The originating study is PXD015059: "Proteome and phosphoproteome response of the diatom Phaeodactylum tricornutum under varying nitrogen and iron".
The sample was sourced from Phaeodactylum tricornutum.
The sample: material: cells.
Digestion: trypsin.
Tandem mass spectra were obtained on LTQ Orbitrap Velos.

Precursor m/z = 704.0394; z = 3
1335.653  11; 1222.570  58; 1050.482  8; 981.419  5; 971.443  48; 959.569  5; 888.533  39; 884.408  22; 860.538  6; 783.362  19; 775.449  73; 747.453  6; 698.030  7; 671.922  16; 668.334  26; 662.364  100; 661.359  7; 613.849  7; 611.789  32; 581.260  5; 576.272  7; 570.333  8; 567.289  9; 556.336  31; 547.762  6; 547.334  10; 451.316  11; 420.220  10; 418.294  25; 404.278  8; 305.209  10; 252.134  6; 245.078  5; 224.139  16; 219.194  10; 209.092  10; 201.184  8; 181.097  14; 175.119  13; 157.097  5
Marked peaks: [(175.119, "y1"), (420.220, "y4"), (567.289, "y5"), (668.334, "y6"), (783.362, "y7"), (884.408, "y8"), (971.443, "y9"), (576.272, "y11^2"), (1222.570, "y12"), (611.789, "y12^2"), (1335.653, "y13"), (418.294, "b1"), (547.334, "b2"), (662.364, "b3"), (775.449, "b4"), (888.533, "b5"), (959.569, "b6"), (1050.482, "y10-H2O"), (747.453, "a4"), (860.538, "a5"), (698.030, "precursor-H2O^3"), (181.097, "int(T(-18.01)P)"), (245.078, "int(ED)"), (252.134, "int(AT(-18.01)P)")]
Match: (+304.21)-IEDLLAT(-18.01)PSTDTFSSAR - 0.85
Theoretical neutral mass: 2109.0897 Da
Error: +3.2 ppm
Intensity explained: 77%
Bonds covered: 13 of 16
From protein: Uncharacterized protein (PTTT1_LOCUS39312, A0A8J9TIT4)
Location: 10-26
Protein's organism: Phaeodactylum tricornutum
Residues the ladder does not order: T7-P8, S14-A16